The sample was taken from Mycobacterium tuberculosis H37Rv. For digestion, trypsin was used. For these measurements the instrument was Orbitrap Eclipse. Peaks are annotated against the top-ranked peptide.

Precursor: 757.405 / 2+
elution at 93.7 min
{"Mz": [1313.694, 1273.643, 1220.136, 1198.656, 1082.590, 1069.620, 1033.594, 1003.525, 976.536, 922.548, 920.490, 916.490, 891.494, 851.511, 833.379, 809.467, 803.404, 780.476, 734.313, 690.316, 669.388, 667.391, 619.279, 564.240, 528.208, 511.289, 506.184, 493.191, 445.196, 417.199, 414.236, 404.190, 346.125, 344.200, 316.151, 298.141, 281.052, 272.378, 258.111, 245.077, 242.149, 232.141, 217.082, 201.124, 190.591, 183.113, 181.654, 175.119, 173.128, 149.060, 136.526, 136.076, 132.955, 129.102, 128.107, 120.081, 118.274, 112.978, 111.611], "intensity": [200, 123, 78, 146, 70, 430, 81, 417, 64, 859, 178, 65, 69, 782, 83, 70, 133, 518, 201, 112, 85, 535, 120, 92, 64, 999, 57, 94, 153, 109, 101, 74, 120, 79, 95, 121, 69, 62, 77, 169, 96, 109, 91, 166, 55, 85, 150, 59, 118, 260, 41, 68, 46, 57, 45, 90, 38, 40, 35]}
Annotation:
y4: 414.24
y5: 511.29
y6: 667.39
y7: 780.48
y8: 851.51
y9: 922.55
y10: 1069.62
y11: 1198.66
y12: 1313.69
b2: 201.12
b3: 316.15
b4: 445.20
b9: 1003.53
y2-H2O: 242.15
b2-H2O: 183.11
b3-H2O: 298.14
a2: 173.13
a4: 417.20
int(TD): 217.08
int(DE): 245.08
int(TDE): 346.13
int(TDEF): 493.19
imm F: 120.08
Sequence: VTDEFAALRPPGQL
Estimated probability: 99%
Other candidates: none in contention
PTMs: none; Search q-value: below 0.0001; Protein match: Conserved protein (Rv1593c, O06597); Precursor neutral mass: 1512.795 Da